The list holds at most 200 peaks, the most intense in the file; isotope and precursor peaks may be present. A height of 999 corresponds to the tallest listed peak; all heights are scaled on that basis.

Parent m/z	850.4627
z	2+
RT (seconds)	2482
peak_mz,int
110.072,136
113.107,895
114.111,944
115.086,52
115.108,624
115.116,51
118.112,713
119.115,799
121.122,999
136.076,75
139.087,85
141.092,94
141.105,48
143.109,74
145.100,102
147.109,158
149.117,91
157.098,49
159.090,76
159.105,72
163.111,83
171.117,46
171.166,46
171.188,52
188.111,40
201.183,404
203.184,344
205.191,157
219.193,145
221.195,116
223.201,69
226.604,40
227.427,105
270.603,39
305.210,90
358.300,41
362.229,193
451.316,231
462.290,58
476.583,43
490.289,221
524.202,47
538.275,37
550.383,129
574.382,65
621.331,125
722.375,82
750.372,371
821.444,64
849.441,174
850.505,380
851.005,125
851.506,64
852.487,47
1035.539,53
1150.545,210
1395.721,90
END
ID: [iTRAQ8plex]-GQMEVWDVK[iTRAQ8plex]
How sure: almost certain, 99%
Alternatives: none in contention
PTMs: an iTRAQ 8-plex tag on the N-terminus and an iTRAQ 8-plex tag on K9 | Mass error: -6.8 ppm | Cleavages seen: 6 of 8 | Precursor neutral mass: 1698.911 Da
Peak assignments: 121.122 reporter, 114.111 reporter, 113.107 reporter, 119.115 reporter, 118.112 reporter, 115.108 reporter, 750.372 b4+, 451.316 y1+, 490.289 b2+, 1150.545 b7+, 362.229 b1+, 550.383 y2+, 621.331 b3+, 305.210 tag ion, 722.375 a4+, 159.090 imm(W), 115.116 reporter

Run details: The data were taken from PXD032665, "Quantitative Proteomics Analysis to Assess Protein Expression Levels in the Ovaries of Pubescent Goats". Species sampled: Capra hircus. Experimental condition: strain: Anhui white goat; material: ovary; itraq mix: prepubertal and pubertal ovaries. Cleaved with trypsin. Run on Q Exactive HF.